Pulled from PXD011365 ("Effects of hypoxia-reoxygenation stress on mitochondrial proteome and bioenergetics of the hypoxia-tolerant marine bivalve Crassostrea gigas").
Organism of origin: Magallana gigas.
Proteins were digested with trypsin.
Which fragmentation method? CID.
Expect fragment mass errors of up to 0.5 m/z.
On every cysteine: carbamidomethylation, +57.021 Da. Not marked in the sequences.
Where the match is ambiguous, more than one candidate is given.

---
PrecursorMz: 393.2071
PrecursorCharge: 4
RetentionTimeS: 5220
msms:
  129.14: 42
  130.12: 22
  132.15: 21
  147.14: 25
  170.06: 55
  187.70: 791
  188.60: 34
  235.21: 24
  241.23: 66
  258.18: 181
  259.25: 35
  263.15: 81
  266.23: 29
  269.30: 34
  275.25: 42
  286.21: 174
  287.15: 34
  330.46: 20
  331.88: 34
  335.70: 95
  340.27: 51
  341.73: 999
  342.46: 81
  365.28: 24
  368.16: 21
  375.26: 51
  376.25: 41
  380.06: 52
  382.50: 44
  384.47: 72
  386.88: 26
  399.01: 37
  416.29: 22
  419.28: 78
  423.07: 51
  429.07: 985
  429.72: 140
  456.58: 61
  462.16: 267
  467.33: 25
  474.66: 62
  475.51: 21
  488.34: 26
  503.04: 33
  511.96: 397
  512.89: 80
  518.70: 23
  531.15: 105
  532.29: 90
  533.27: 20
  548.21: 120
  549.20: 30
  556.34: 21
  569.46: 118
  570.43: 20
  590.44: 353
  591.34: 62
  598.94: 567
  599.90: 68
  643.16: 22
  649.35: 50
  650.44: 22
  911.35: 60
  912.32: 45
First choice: WVFDPEHGIDVKK, probability 99%
Modifications: none
Error: +0.4 ppm
Share of listed intensity explained: 66%
Bond coverage: 8 of 12
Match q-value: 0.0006
Measured neutral mass: 1568.799 Da
Stretches of unproven order: P5-H7, G8-D10
Assignments: y9+++ at 341.73; y11+++ at 429.07; y3++ at 187.70; b10++ at 598.94; y9++ at 511.96; y12+++ at 462.16; a2 or y2-NH3 at 258.18; b2 at 286.21; b4 at 548.21; y10++ at 569.46; y9-H2O+++ at 335.70; b7 at 911.35; b7 13C at 912.32; y2 at 275.25; b4 13C at 549.20; y1 at 147.14